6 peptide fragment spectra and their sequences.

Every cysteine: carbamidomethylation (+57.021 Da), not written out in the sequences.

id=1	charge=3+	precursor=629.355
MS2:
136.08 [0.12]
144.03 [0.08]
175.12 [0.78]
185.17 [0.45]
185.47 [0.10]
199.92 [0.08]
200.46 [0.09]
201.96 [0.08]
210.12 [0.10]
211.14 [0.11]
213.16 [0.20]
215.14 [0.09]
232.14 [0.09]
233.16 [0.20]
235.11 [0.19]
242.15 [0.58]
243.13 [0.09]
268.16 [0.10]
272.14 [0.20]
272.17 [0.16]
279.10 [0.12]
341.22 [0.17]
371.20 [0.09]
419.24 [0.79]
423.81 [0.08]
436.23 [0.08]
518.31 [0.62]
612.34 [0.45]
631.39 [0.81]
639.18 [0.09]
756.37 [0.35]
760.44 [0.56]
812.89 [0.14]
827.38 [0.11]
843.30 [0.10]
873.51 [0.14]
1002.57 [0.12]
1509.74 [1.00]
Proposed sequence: VLTMAPGLTELEIVPFR
Match confidence: firm, 99%
Modifications: none
Bonds covered: 8 of 16
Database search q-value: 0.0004
Order not fixed by the main ion series: V1-L2, T3-T9, P15-F16
Ion assignments: y(1) 175.12, y(3) 419.24, y(3)^2 210.12, y(4) 518.31, y(5) 631.39, y(6) 760.44, y(7) 873.51, y(8) 1002.57, b(2) 213.16, a(2) 185.17, internal LT 215.14, internal EL 243.13, internal PGL 268.16

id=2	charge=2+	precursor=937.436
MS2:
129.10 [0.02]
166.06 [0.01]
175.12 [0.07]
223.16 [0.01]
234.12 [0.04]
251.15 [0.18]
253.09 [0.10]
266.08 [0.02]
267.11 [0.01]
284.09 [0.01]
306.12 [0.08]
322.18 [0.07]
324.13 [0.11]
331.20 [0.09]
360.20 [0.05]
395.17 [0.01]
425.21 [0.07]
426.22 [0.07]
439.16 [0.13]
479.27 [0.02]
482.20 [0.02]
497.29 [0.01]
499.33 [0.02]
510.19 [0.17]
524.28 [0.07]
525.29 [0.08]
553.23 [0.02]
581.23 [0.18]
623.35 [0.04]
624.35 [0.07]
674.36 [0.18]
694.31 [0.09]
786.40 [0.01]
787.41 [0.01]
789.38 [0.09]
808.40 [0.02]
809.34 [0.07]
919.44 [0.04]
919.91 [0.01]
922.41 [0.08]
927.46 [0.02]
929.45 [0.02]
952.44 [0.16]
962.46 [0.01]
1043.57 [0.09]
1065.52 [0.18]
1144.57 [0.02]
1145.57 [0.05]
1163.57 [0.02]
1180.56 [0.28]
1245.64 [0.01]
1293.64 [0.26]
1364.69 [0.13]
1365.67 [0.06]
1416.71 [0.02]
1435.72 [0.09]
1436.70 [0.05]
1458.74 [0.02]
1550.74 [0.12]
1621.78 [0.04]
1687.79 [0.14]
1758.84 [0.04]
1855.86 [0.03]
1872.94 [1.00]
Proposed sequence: GEHDAALDIYDSQVGQR
Match confidence: firm, 99%
Modifications: none
Bonds covered: 12 of 16
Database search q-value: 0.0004
Order not fixed by the main ion series: G1-E2, S12-V14, G15-Q16
Ion assignments: y(1) 175.12, y(3) 360.20, y(6) 674.36, y(7) 789.38, y(8) 952.44, y(9) 1065.52, y(10) 1180.56, y(11) 1293.64, y(12) 1364.69, y(13) 1435.72, y(14) 1550.74, y(15) 1687.79, b(3) 324.13, b(4) 439.16, b(5) 510.19, b(6) 581.23, b(7) 694.31, b(8) 809.34, b(9) 922.41, b(3)-H2O 306.12, a(5) 482.20, a(6) 553.23, internal HD 253.09, internal HDAA 395.17

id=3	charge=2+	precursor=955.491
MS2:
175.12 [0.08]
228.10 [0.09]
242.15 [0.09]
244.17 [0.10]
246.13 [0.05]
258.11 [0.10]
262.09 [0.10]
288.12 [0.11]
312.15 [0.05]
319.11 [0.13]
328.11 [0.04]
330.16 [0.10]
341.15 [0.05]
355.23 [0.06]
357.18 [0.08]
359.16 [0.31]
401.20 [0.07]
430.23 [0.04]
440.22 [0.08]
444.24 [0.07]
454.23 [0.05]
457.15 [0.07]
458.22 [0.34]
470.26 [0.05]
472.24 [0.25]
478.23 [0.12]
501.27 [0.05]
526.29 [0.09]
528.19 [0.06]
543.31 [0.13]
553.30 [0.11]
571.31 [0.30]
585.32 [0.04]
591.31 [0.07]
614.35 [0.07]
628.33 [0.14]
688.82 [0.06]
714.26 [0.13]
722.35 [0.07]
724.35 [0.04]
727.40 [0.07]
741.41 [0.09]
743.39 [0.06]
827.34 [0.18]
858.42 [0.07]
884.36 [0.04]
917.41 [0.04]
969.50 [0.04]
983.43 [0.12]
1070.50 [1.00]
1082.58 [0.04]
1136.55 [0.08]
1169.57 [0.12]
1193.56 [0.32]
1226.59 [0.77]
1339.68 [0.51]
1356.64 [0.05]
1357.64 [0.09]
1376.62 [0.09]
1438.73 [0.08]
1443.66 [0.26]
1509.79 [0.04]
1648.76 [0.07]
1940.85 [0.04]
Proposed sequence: ITDAAVIGVPDDEAGELPK
Match confidence: firm, 99%
Modifications: none
Bonds covered: 12 of 18
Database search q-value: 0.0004
Order not fixed by the main ion series: I1-D3, P10-D11, G15-L17, P18-K19
Ion assignments: y(2) 244.17, y(5) 543.31, y(6) 614.35, y(7) 743.39, y(8) 858.42, y(10) 1070.50, y(11) 1169.57, y(12) 1226.59, y(13) 1339.68, y(14) 1438.73, b(3) 330.16, b(4) 401.20, b(5) 472.24, b(6) 571.31, b(8) 741.41, y(5)-NH3 526.29, y(9)-H2O^2 478.23, b(3)-H2O 312.15, b(5)-H2O 454.23, b(6)-H2O 553.30, a(5) 444.24, internal AAV 242.15, internal DAA 258.11, internal TDA 288.12, internal PDD 328.11, internal AAVI 355.23, internal DAAV 357.18, internal TDAA 359.16, internal PDDEA 528.19

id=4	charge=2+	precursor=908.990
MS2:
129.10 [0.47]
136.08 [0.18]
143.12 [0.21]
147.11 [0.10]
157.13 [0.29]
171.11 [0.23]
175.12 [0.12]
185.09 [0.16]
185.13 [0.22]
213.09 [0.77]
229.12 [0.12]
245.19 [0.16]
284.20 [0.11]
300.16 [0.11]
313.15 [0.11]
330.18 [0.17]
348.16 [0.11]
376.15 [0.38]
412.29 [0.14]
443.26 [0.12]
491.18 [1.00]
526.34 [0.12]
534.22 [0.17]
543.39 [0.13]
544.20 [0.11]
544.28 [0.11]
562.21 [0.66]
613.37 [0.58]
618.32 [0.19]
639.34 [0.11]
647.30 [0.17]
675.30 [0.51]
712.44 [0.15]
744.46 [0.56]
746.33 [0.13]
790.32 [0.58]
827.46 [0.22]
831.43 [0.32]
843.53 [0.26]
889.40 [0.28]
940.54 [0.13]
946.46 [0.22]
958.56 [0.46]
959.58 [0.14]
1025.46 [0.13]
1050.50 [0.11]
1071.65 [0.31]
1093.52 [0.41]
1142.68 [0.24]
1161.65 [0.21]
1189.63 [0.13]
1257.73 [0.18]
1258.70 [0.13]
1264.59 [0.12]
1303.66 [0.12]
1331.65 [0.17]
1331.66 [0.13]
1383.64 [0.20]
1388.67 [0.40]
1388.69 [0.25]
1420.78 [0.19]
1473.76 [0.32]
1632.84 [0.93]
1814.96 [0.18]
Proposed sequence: LAPDYDALDVSNKIGII
Match confidence: firm, 99%
Modifications: none
Bonds covered: 8 of 16
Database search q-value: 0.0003
Order not fixed by the main ion series: L1-A2, P3-D6, S11-N12, K13-G15
Ion assignments: y(2) 245.19, y(5) 543.39, y(7) 744.46, y(8) 843.53, y(9) 958.56, y(10) 1071.65, y(11) 1142.68, y(15) 1632.84, b(2) 185.13, b(6) 675.30, b(7) 746.33, y(3)-H2O 284.20, y(9)-H2O 940.54, a(2) 157.13, a(6) 647.30, internal DAL 300.16, internal SNK 330.18, internal PDY 376.15, internal KIGI 412.29, internal SNKI 443.26, internal PDYD 491.18, internal PDYDA 562.21, immonium Y 136.08

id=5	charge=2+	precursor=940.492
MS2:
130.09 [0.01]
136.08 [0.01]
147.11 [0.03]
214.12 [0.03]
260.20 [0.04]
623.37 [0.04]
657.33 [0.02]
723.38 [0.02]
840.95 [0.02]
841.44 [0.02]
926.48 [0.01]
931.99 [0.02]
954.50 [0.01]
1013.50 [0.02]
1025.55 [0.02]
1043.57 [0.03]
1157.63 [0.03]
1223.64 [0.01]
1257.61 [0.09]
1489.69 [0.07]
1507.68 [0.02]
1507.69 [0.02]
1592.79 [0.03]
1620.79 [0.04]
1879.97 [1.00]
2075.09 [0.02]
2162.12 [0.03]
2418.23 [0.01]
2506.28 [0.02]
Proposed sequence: LRNEGSPSLTSDYSILK
Match confidence: good, 90%
Modifications: none
Bonds covered: 6 of 16
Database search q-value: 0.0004
Order not fixed by the main ion series: L1-S6, P7-L9, T10-D12, Y13-S14
Ion assignments: y(1) 147.11, y(2) 260.20, y(5) 623.37, y(8) 926.48, y(11) 1223.64, b(6) 657.33, b(9) 954.50, b(12) 1257.61, b(14) 1507.69, b(15) 1620.79, y(1)-NH3 130.09, y(15)-H2O 1592.79, b(14)-H2O 1489.69, prec-NH3^2 931.99, prec 1879.97, immonium Y 136.08

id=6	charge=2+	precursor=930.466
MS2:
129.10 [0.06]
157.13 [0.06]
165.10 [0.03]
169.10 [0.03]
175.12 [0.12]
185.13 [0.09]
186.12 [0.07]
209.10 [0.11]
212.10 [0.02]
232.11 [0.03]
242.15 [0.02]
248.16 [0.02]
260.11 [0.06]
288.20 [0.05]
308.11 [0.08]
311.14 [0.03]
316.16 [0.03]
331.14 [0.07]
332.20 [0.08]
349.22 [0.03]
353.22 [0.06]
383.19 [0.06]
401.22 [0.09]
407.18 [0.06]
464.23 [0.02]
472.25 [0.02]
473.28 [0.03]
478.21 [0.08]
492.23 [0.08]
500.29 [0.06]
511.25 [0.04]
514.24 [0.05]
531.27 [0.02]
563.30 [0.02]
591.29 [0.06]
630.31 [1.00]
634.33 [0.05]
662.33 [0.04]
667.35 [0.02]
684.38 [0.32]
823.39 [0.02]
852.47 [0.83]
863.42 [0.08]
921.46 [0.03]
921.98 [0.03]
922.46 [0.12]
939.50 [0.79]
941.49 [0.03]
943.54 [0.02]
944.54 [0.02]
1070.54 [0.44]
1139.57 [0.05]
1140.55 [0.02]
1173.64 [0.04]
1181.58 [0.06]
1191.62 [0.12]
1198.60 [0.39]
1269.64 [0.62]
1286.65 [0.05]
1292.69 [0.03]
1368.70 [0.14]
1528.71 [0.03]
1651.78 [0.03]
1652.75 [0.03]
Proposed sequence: ALFCVAQMSPAPNNAIR
Match confidence: firm, 99%
Modifications: only the fixed ones
Bonds covered: 12 of 16
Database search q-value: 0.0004
Order not fixed by the main ion series: A1-L2, P10-A11, P12-N13, N14-A15
Ion assignments: y(1) 175.12, y(2) 288.20, y(4) 473.28, y(6) 684.38, y(8) 852.47, y(9) 939.50, y(10) 1070.54, y(11) 1198.60, y(12) 1269.64, y(13) 1368.70, b(2) 185.13, b(3) 332.20, b(4) 492.23, b(5) 591.29, b(6) 662.33, y(6)-NH3 667.35, y(11)-NH3 1181.58, a(2) 157.13, a(4) 464.23, a(5) 563.30, a(6) 634.33, prec-H2O^2 921.46, internal PA 169.10, internal PN 212.10, internal CV-CO 232.11, internal CV 260.11, internal FC 308.11, internal CVA 331.14, internal FCV 407.18, internal FCVA 478.21

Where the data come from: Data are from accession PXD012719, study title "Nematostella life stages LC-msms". The biological source of the sample is Nematostella vectensis. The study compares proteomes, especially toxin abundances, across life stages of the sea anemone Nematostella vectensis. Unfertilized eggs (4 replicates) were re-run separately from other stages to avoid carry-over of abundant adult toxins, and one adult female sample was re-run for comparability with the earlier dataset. Protein cleavage by trypsin. Instrument = Q Exactive. These are deconvoluted peaks, so an ion of higher charge, the precursor included, can appear at its 1+ m/z.